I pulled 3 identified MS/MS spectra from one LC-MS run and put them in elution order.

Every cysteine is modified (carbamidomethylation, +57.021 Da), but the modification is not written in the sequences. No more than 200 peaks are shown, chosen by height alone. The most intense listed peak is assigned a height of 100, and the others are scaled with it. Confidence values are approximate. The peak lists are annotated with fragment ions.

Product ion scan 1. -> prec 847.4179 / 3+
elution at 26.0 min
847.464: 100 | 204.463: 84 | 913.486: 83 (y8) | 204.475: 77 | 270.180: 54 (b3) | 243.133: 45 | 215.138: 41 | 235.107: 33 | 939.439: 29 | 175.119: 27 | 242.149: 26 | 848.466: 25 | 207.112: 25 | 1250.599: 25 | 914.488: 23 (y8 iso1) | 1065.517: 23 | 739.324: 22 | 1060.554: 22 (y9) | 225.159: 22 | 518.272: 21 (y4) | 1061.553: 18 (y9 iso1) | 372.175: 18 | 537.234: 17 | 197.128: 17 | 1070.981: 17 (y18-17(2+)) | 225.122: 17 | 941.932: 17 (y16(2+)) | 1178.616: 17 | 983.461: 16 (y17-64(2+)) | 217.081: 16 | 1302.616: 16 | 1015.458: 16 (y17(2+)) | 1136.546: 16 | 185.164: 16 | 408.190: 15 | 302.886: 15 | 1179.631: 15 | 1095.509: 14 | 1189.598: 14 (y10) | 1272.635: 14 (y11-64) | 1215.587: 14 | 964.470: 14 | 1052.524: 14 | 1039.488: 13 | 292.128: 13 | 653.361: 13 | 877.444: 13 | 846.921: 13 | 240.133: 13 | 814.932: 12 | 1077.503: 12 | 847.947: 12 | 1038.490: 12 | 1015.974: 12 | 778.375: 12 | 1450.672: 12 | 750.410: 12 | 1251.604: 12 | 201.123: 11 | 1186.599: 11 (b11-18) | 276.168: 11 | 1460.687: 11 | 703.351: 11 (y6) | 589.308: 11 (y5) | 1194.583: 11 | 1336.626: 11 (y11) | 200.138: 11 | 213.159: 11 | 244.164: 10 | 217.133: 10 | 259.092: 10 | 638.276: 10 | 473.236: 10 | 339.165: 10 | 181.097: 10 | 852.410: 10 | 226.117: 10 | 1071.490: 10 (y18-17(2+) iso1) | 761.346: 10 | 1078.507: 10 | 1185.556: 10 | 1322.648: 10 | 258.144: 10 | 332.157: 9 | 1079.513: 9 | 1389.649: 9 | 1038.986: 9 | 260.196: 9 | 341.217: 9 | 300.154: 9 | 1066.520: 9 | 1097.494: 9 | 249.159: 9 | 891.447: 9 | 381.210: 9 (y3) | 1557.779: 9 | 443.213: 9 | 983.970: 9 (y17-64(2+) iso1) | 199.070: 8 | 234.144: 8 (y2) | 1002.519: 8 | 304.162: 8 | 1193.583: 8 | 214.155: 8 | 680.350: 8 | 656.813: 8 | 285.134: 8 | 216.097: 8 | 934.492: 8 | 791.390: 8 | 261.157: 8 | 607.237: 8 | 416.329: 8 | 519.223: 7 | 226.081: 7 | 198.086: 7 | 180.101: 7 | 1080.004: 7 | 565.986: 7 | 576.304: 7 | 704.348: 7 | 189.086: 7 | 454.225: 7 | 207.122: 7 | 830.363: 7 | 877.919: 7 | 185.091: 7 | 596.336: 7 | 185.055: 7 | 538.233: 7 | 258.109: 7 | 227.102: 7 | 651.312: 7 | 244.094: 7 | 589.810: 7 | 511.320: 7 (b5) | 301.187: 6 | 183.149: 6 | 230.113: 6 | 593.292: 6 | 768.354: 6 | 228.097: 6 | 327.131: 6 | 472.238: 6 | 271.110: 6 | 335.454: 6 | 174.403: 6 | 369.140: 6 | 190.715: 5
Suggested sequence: VAVIQFSEDSKM(ox)EFPLNAHFSK
Confidence: 0.99
Close rivals: nothing close

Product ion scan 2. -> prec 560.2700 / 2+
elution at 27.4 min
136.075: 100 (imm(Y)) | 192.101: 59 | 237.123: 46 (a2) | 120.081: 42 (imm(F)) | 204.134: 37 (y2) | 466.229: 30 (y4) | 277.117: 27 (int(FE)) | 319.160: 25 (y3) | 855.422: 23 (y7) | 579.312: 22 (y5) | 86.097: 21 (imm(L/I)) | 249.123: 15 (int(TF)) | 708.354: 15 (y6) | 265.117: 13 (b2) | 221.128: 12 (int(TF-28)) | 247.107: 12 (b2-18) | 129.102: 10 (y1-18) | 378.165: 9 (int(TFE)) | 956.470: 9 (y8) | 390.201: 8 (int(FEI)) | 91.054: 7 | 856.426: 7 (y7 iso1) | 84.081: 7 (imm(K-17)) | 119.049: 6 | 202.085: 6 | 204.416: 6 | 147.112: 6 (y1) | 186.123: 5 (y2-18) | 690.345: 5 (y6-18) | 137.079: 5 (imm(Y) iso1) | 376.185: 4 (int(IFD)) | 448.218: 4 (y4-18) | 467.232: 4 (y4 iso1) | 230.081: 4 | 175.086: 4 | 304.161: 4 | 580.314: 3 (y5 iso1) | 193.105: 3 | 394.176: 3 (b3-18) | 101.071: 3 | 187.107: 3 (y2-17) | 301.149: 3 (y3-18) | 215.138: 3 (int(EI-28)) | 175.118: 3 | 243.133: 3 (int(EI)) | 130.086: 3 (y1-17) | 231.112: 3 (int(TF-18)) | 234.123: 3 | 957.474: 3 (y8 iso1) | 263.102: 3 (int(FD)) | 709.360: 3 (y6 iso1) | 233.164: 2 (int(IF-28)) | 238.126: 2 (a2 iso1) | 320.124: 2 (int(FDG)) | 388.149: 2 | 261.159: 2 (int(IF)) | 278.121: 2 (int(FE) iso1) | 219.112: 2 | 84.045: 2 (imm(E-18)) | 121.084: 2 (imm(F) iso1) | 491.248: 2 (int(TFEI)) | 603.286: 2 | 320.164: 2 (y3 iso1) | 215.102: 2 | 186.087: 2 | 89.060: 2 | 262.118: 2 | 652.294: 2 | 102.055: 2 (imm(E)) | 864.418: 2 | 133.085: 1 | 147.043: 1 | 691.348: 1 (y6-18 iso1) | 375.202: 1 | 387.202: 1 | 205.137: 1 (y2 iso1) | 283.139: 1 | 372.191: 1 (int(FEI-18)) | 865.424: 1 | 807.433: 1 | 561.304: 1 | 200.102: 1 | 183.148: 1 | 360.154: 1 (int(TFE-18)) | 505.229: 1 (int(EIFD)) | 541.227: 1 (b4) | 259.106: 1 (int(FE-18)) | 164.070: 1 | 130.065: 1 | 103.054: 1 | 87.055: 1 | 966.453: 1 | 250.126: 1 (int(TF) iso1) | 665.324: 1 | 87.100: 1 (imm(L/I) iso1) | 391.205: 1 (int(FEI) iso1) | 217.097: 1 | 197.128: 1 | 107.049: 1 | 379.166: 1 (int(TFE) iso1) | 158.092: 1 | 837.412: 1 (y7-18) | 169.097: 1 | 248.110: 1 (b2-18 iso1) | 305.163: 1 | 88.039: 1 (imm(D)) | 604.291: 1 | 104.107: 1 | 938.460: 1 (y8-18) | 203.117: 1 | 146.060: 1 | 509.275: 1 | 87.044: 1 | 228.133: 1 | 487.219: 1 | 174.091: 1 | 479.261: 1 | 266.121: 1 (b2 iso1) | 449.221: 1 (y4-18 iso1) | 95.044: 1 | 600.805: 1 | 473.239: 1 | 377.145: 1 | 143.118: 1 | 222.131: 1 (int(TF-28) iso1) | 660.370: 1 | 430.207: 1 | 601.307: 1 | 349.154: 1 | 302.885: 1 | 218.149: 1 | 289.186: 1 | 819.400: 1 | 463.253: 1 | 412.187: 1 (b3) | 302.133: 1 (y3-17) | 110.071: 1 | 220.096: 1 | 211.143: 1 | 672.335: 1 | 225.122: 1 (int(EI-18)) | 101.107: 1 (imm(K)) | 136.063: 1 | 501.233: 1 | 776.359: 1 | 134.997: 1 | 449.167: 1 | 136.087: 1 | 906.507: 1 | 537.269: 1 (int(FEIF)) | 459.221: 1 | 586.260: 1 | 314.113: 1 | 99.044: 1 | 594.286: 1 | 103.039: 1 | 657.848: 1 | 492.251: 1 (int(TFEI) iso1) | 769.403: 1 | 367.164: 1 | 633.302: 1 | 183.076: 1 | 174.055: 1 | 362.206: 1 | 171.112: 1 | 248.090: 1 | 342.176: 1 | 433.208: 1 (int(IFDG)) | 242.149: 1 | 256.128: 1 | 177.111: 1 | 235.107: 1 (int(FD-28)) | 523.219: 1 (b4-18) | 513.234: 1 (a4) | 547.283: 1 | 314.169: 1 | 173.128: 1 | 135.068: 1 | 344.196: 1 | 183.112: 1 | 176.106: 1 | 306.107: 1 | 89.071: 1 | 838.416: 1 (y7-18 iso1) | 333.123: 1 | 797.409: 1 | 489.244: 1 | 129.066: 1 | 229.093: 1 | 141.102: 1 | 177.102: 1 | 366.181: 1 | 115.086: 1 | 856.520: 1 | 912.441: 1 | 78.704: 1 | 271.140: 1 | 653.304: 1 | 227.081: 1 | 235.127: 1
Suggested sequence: YTFEIFDGK
Confidence: 0.99
Close rivals: nothing close

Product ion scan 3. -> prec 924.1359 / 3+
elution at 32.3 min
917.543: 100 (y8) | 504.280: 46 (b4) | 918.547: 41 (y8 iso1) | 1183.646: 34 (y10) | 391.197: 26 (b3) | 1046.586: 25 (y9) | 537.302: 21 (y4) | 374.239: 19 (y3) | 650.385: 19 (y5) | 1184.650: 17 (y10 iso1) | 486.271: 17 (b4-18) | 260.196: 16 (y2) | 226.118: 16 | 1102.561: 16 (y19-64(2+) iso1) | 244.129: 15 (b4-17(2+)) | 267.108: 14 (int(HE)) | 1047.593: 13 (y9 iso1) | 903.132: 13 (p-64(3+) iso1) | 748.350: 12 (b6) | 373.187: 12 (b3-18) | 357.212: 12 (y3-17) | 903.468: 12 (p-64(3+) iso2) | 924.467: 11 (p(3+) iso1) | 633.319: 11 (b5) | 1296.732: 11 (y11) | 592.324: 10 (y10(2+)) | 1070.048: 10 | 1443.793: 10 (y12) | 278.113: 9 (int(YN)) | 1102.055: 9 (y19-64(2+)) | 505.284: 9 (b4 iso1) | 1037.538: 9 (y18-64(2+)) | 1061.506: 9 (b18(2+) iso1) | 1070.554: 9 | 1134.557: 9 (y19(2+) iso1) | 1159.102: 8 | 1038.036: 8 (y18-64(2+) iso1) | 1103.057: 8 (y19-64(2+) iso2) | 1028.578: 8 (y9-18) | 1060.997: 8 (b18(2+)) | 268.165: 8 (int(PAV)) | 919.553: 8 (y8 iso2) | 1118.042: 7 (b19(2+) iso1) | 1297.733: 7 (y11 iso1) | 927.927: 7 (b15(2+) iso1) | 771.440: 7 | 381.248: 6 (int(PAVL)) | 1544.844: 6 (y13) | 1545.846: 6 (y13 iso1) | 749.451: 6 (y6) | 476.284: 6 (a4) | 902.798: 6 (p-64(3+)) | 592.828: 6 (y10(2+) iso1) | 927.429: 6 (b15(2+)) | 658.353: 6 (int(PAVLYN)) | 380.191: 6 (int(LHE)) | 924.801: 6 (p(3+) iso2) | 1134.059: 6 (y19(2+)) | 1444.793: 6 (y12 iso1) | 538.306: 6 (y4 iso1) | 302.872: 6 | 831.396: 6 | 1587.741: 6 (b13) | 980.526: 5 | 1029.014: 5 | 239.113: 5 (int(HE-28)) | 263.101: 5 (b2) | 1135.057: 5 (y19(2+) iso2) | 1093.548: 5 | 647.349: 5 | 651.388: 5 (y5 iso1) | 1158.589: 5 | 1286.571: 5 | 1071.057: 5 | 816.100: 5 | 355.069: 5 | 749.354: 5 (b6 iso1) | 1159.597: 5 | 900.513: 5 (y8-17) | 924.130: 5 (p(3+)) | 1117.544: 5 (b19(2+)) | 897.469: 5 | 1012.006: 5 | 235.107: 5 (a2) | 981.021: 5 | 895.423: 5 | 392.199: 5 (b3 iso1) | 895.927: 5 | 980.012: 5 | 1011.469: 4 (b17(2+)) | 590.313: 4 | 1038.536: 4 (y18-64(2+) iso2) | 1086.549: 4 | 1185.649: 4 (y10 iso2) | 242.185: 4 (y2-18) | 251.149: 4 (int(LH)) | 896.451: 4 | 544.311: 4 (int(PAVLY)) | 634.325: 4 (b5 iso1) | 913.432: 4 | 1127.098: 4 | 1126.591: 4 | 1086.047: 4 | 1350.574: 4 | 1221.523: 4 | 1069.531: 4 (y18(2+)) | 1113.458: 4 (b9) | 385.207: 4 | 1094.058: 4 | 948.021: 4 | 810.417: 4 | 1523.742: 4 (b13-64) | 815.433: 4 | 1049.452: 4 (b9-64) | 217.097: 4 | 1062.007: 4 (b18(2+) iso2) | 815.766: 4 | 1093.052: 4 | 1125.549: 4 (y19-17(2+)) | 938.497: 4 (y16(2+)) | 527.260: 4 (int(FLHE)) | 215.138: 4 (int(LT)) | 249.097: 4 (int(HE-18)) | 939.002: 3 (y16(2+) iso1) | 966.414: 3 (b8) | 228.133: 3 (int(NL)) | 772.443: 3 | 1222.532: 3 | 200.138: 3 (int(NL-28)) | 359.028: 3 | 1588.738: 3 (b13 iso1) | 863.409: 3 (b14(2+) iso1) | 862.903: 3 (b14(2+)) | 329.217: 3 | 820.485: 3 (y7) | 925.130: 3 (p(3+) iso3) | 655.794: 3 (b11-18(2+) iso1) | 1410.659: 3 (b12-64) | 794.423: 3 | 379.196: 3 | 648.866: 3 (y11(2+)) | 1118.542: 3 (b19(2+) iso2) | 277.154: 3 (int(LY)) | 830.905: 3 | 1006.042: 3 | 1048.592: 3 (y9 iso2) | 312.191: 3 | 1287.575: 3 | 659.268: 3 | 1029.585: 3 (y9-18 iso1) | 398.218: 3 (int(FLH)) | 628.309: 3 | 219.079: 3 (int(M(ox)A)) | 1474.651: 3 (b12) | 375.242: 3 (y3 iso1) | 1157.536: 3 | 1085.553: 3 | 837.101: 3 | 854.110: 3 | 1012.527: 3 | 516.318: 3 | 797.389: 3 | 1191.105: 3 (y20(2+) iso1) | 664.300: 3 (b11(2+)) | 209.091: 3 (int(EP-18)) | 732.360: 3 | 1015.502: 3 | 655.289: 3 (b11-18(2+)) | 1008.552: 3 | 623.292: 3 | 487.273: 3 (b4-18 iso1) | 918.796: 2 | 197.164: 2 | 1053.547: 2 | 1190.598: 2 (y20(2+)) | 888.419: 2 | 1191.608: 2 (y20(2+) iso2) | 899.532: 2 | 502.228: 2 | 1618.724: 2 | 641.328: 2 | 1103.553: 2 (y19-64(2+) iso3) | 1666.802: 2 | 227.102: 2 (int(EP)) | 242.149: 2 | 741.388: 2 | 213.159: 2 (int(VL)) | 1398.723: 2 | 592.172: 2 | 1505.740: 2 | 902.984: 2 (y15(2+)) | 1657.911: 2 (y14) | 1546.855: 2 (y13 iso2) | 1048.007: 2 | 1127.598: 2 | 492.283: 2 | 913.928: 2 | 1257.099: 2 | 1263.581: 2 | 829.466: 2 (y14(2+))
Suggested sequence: FDKIEDM(ox)AM(ox)LTFLHEPAVLYNLK
Confidence: 0.99
Close rivals: nothing close

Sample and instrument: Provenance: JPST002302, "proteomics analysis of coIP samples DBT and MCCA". Sampled organism(s): Mus musculus. Sample details: genotype: wild type; treatment: anti-MCCA antibody pull-down. Cleaved with trypsin. Fragmentation was carried out by HCD, with Q Exactive as the instrument.